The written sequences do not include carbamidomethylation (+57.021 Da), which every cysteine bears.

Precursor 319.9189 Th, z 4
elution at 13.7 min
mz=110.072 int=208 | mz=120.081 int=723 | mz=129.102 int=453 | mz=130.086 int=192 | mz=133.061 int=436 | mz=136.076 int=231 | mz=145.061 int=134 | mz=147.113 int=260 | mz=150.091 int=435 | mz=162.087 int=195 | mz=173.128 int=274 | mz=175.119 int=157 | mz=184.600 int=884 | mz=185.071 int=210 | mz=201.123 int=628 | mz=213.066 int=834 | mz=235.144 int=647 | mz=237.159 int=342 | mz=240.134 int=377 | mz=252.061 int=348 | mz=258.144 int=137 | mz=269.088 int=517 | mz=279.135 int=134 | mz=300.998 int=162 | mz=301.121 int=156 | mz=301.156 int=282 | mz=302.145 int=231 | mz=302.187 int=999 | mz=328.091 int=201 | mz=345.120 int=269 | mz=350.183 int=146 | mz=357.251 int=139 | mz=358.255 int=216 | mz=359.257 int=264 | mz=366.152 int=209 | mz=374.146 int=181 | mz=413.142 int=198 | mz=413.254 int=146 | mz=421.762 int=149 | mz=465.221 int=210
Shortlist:
  HNNVIPNGHFK (0.40)
Matched peaks:
110.072	Imm-H
120.081	Imm-F
129.102	y1-H2O
130.086	y1-NH3
147.113	y1
350.183	y6^2+
366.152	b3
465.221	b4

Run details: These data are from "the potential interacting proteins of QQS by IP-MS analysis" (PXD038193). Source species: Arabidopsis thaliana. The protein sample was treated with trypsin for digestion. Fragment spectra were generated by HCD and measured on LTQ.